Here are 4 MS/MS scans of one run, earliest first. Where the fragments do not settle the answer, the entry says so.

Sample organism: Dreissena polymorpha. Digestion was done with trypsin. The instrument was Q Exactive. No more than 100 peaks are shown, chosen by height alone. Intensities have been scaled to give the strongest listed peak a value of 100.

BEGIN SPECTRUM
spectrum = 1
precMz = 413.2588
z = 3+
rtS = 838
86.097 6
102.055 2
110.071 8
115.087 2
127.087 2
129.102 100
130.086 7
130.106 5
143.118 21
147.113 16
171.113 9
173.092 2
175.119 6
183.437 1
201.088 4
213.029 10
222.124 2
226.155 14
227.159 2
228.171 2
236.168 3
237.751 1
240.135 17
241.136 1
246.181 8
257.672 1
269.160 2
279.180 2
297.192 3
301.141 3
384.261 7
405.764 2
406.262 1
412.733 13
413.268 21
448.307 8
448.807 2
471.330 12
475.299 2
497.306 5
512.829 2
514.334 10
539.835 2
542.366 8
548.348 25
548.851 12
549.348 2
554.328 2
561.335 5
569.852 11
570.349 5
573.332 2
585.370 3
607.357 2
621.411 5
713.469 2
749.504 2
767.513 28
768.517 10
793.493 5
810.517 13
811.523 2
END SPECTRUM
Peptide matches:
#1 [+43.0058]-VAEKPKAPKVK - 50%
#2 VAEKPK[+43.0058]APKVK - 10%
#3 VAEKPKAPK[+43.0058]VK - 10%
#4 VAEK[+43.0058]PKAPKVK - 5%
Peak annotations for the leading candidate:
- 102.055: imm. E
- 115.087: a1
- 129.102: y1-H2O
- 130.086: y1-NH3
- 130.106: y1-H2O 13C
- 147.113: y1
- 228.171: y2-H2O
- 236.168: y4 2+
- 246.181: y2
- 297.192: internal-PKA
- 384.261: y7 2+
- 448.307: y8 2+
- 448.807: y8 2+ 13C
- 471.330: y4
- 512.829: y9 2+
- 539.835: y10-NH3 2+
- 542.366: y5
- 548.348: y10 2+
- 548.851: y10 2+ 13C
- 549.348: y10 2+ 13C2
- 621.411: internal-PKAPKV
- 767.513: y7
- 768.517: y7 13C

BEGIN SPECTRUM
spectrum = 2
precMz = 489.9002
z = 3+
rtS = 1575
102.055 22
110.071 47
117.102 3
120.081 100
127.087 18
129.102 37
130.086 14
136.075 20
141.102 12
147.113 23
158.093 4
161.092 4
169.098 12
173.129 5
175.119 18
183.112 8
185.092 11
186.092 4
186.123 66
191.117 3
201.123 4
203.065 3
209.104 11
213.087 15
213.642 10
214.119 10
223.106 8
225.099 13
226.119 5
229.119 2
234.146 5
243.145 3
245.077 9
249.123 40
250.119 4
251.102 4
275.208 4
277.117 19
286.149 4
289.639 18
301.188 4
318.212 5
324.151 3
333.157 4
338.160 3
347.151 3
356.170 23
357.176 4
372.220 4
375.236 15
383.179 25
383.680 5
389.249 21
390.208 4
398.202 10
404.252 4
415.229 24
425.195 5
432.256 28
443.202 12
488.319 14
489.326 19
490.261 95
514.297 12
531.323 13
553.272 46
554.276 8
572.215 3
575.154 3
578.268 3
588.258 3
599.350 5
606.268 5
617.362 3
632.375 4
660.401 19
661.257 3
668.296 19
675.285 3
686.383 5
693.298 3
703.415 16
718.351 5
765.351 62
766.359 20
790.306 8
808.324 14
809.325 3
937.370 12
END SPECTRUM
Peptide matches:
#1 FAHSYSDEVNK[+43.0058]K - 90%
Peak annotations:
- 102.055: imm. E
- 110.071: imm. H
- 120.081: imm. F
- 129.102: y1-H2O
- 130.086: y1-NH3
- 136.075: imm. Y
- 147.113: y1
- 191.117: a2
- 301.188: y2-NH3
- 318.212: y2
- 338.160: b3-H2O
- 347.151: b6 2+
- 356.170: b3
- 357.176: b3 13C
- 415.229: y3-NH3
- 425.195: b4-H2O
- 432.256: y3
- 443.202: b4
- 514.297: y4-NH3
- 531.323: y4
- 578.268: a5
- 588.258: b5-H2O
- 606.268: b5
- 675.285: b6-H2O
- 693.298: b6
- 790.306: b7-H2O
- 808.324: b7
- 809.325: b7 13C
- 937.370: b8

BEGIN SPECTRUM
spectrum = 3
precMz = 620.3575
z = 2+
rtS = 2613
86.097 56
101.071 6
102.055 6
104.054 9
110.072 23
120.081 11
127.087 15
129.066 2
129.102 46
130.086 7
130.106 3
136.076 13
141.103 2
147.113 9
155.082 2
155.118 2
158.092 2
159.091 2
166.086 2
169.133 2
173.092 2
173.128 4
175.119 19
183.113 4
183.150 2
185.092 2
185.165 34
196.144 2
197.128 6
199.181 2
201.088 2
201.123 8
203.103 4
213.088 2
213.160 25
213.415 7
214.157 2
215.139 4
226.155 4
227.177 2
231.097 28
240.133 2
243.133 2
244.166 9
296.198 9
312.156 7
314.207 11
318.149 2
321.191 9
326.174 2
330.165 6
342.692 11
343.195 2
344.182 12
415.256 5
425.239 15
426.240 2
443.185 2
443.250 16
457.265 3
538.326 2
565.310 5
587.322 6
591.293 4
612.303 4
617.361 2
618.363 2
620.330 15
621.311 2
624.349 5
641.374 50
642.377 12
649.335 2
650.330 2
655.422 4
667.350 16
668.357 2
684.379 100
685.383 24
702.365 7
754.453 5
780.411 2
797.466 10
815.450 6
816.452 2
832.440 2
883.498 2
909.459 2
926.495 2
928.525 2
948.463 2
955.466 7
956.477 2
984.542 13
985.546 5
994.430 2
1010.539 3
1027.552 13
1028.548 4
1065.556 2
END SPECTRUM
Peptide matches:
#1 IVTEIPGPK[+43.0058]SR - 90%
Peak annotations:
- 86.097: imm. L/I
- 102.055: imm. E
- 127.087: internal-PG-CO
- 155.082: internal-PG
- 158.092: y1-NH3
- 173.128: internal-VT-CO
- 175.119: y1
- 183.113: internal-VT-H2O
- 185.165: a2
- 201.123: internal-VT
- 203.103: internal-TE-CO
- 213.088: internal-TE-H2O
- 213.160: b2
- 215.139: internal-EI-CO
- 231.097: internal-TE
- 243.133: internal-EI
- 296.198: b3-H2O
- 312.156: internal-VTE-H2O
- 314.207: b3
- 330.165: internal-VTE
- 342.692: y6 2+
- 343.195: y6 2+ 13C
- 344.182: internal-TEI
- 415.256: a4
- 425.239: b4-H2O
- 426.240: b4-H2O 13C
- 443.250: b4
- 538.326: b5-H2O
- 587.322: y5
- 667.350: y6-NH3
- 668.357: y6-NH3 13C
- 684.379: y6
- 685.383: y6 13C
- 797.466: y7
- 1027.552: y9
- 1028.548: y9 13C

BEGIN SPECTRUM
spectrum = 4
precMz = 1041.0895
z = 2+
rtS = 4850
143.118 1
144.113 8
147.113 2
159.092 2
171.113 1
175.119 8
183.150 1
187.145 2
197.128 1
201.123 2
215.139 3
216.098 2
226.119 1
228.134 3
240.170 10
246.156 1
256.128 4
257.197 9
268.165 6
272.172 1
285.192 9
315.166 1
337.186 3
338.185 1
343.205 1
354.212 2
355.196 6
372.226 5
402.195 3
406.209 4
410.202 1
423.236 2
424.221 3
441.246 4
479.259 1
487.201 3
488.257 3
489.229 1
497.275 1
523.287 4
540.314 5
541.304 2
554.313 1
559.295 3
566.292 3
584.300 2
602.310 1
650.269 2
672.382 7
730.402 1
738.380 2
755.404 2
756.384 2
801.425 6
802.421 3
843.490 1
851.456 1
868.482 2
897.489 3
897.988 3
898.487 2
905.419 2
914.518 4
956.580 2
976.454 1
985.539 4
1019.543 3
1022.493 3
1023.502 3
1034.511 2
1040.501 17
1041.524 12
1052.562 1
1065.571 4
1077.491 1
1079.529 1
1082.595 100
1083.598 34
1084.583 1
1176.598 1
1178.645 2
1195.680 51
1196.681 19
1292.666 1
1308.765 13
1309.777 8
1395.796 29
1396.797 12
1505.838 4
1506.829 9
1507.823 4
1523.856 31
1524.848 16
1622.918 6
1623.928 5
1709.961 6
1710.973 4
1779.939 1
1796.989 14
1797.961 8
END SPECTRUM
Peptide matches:
#1 K[+43.0058]ISSVQSILPALELANQAR - 90%
Peak annotations:
- 144.113: a1
- 175.119: y1
- 201.123: internal-IS
- 216.098: internal-QS
- 228.134: internal-VQ
- 246.156: y2
- 257.197: a2
- 268.165: b2-NH3
- 285.192: b2
- 315.166: internal-SVQ
- 354.212: b3-H2O
- 355.196: b3-NH3
- 372.226: b3
- 402.195: internal-SSVQ
- 441.246: b4-H2O
- 488.257: y4
- 540.314: b5-H2O
- 541.304: b5-NH3
- 559.295: y5
- 672.382: y6
- 755.404: b7-H2O
- 756.384: b7-NH3
- 801.425: y7
- 868.482: b8-H2O
- 985.539: y9
- 1065.571: y10-NH3
- 1082.595: y10
- 1083.598: y10 13C
- 1178.645: y11-NH3
- 1195.680: y11
- 1196.681: y11 13C
- 1308.765: y12
- 1309.777: y12 13C
- 1395.796: y13
- 1396.797: y13 13C
- 1506.829: y14-NH3
- 1507.823: y14-NH3 13C
- 1523.856: y14
- 1524.848: y14 13C
- 1622.918: y15
- 1623.928: y15 13C
- 1709.961: y16
- 1710.973: y16 13C
- 1796.989: y17